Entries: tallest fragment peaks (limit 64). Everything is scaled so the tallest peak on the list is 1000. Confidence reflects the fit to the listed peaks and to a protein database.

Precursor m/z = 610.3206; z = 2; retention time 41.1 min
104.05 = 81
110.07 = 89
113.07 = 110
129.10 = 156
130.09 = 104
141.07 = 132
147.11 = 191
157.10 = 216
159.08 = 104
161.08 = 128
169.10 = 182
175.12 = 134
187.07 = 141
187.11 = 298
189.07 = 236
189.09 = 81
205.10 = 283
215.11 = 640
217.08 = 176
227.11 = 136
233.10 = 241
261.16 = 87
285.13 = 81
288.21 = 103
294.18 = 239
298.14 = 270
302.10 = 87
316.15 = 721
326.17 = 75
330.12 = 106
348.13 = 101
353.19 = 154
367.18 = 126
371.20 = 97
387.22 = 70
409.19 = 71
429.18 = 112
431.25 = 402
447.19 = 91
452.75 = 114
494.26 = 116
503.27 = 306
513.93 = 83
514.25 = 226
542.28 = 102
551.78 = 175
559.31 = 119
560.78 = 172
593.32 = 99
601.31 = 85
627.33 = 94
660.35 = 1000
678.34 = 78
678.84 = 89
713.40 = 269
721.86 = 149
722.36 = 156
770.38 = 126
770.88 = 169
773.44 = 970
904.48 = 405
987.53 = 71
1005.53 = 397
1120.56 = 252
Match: VDTMITQHFK
Estimated confidence: secure, 99%
Modified residues: none
Elemental formula: C54H86N14O16S
Bond coverage: 9 of 9
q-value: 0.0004
Neutral mass: 1218.627 Da
Termini: one end was not made by the enzyme
Order taken from the database: none
Marked peaks: imm M (104.05), imm H (110.07), y1-18 (129.10), y1-17 (130.09), y1 (147.11), a2 (187.11), internal DT-28 (189.09), internal TM-28 (205.10), b2 (215.11), internal DT (217.08), internal TM (233.10), y2 (294.18), b3-18 (298.14), b3 (316.15), internal DTM-18 (330.12), internal DTM (348.13), internal TQH (367.18), y6^2+ (387.22), b4-18 (429.18), y3 (431.25), b4 (447.19), y7^2+ (452.75), y8-18^2+ (494.26), y8^2+ (503.27), y4-17 (542.28), y9-18^2+ (551.78), y4 (559.31), y9^2+ (560.78), precursor-18^2+ (601.31), y5 (660.35), y6 (773.44), y7 (904.48), y8 (1005.53), y9 (1120.56)

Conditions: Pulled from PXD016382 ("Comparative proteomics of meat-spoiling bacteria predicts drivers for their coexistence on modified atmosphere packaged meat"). Experimental condition: material: bacterial cells; medium: meat simulation medium; time: exponential growth phase. Peptides were produced with trypsin as the protease. Mass spectrometer Q Exactive HF-X, fragmentation HCD.